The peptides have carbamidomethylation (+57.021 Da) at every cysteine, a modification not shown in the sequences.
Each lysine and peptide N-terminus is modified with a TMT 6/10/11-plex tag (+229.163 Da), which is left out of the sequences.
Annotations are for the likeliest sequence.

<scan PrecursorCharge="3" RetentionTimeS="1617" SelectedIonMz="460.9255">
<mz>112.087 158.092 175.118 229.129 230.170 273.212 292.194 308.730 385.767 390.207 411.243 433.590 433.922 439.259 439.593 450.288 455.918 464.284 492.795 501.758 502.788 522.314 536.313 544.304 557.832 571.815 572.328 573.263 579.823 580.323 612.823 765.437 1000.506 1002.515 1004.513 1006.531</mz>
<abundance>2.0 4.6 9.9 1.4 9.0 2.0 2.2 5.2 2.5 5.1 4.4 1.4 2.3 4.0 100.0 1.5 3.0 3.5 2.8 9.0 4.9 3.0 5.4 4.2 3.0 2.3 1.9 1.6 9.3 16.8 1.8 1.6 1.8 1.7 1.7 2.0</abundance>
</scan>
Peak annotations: 175.118 [y(1)+]; 390.207 [y(4)+]; 502.788 [y(7)++]; 158.092 [y(1)-NH3+]; 229.129 [y(2)-NH3+]; 439.593 [p-CH4SO+++]; 112.087 [imm. R-NH3]; 230.170 [cleaved tag]
Candidates, best first:
1) M(ox)KQEGSAR (90%)
Calculated monoisotopic mass: 1379.7597 Da
Intensity explained: 57%
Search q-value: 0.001
Source protein: 26S proteasome non-ATPase regulatory subunit 3 (Psmd3, P14685)
Location: 1-8
Precursor neutral mass: 1379.755 Da
Residues whose order the peaks leave open: K2-E4, G5-A7

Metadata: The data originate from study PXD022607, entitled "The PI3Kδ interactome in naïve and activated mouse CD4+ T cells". The sample under study is from Mus musculus. Conditions of this sample: material: CD4+ T cell blasts; extract: streptavidin affinity purification; mixed: p110δ-AviTag vs control pull-down, unstimulated vs TCR-stimulated. Peptides were generated by digestion with trypsin. Instrument: Q Exactive Plus (fragmentation by HCD).